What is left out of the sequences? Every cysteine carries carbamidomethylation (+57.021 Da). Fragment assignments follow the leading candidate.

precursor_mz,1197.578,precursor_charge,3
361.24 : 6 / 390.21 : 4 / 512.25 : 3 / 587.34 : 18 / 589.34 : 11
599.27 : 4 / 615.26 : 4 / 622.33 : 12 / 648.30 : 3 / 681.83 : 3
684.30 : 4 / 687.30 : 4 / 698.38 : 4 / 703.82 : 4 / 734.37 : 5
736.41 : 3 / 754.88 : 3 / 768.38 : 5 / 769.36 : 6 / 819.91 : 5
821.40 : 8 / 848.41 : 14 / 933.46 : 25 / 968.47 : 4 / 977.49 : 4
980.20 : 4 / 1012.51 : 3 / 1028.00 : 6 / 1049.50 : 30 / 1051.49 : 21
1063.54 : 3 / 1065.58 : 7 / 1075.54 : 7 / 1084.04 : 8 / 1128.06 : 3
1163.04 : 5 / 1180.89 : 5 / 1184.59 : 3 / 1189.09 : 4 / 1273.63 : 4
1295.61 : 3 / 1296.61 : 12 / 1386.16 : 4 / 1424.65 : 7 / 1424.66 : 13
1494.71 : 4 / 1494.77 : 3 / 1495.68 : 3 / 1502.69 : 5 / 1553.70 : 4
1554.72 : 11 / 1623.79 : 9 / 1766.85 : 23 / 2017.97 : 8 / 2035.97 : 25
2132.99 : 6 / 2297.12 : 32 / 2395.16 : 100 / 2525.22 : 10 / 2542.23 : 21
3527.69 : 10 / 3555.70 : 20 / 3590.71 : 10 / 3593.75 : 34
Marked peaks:
- y3 +TIK, 361.24
- y5 +PE, 587.34
- y6 +M[Oxidation], 734.37
- y7 +S, 821.40
- y9 +PM, 1049.50
- y11 +VM[Oxidation], 1295.61
- y11++, 648.30
- y12 +E, 1424.65
- y13++ +I, 769.36
- y22++, 1163.04
- b6, 622.33
- b17++, 848.41
- b18 +A, 1766.85
- b19++ +V, 933.46
- b22++ +STI, 1084.04
- b24 +EV, 2395.16
- b25 +M[Oxidation], 2542.23
- b29++, 1502.69
- y12-H2O++, 703.82
- b15-H2O++, 768.38
- b20-NH3++, 968.47
- b21-H2O, 2035.97
- b22-NH3++, 1075.54
- b24-H2O++, 1189.09
- b25-NH3, 2525.22
- prec, 3590.71
Leading candidate: VSHQAVLSVDETGTEAAAVSTIEVM[Oxidation]PMSM[Oxidation]PETIK (high, 90%)
Molecular formula: C151H252N38O56S3
Cleavages seen: 14 of 33
From protein: Serpin family A member 4 (LOC116046957, A0A8C9YKM6)
Residues: 346-379

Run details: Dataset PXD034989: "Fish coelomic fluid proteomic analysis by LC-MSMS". The peptides come from proteins digested with trypsin. Measurements were performed with timsTOF Pro as the instrument.